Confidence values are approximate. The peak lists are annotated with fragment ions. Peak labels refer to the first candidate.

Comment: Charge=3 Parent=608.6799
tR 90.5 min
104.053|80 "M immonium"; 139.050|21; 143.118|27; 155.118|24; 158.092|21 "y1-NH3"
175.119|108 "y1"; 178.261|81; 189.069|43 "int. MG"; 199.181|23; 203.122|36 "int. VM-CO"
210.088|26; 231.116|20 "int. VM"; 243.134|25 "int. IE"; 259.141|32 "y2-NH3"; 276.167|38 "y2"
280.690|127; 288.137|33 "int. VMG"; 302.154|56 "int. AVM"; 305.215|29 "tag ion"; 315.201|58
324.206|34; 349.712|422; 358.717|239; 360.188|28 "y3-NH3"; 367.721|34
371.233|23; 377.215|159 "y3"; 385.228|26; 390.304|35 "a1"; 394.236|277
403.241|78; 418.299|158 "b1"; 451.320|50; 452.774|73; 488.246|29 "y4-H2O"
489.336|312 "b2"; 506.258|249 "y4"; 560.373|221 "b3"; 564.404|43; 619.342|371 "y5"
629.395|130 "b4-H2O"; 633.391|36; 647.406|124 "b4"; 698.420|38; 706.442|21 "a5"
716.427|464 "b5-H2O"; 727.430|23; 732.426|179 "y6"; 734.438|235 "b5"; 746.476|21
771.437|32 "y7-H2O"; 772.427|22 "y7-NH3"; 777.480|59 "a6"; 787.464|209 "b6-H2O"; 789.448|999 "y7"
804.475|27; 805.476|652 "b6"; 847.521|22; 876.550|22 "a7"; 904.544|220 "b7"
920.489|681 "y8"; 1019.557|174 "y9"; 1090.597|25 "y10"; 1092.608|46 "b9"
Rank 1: [TMTpro]-IAASSAVMGLIETTR
Conf.: firm, 99%
Elemental formula: C72[13C]7H139N19[15N]2O25S
Error: +1.7 ppm
Explained intensity: 77%
Cleavages seen: 14 of 14
Residues whose order the peaks leave open: none

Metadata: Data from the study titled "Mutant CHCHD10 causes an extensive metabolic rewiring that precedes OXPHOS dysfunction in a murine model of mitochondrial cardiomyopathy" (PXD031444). Biological source: Mus musculus. Conditions of this sample: material: heart. Digestion protease: trypsin. Instrument: Orbitrap Fusion Lumos, HCD.